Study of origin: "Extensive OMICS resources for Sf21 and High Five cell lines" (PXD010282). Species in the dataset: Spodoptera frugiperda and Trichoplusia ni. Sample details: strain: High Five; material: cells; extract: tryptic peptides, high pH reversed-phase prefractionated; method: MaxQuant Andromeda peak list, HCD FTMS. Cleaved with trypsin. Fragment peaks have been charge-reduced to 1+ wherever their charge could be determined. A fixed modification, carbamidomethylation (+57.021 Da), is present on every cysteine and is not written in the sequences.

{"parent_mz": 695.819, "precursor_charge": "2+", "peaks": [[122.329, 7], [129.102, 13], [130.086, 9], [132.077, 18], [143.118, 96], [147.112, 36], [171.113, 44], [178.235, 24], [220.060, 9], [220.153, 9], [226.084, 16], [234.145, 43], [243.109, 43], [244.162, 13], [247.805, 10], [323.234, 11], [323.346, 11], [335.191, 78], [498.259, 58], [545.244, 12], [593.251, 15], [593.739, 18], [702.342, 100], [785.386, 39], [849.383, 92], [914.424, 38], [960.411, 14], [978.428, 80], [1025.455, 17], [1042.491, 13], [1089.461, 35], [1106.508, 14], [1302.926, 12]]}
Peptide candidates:
1. GLNQEM(ox)GFYTSK - 99%
Modifications: oxidation on M6; Chemical formula: C60H91N15O21S; Share of listed intensity explained: 79%; Bond coverage: 8 of 11; Order taken from the database: G1-L2, N3-Q4, G7-F8
Peak assignments: [(129.102, "y1-H2O+"), (130.086, "y1-NH3+"), (143.118, "a2+"), (147.112, "y1+"), (171.113, "b2+"), (234.145, "y2+"), (243.109, "NQ internal"), (335.191, "y3+"), (498.259, "y4+"), (702.342, "y6+"), (785.386, "y7-CH4SO+"), (849.383, "y7+"), (914.424, "y8-CH4SO+"), (960.411, "y8-H2O+"), (978.428, "y8+"), (1042.491, "y9-CH4SO+"), (1089.461, "y9-NH3+")]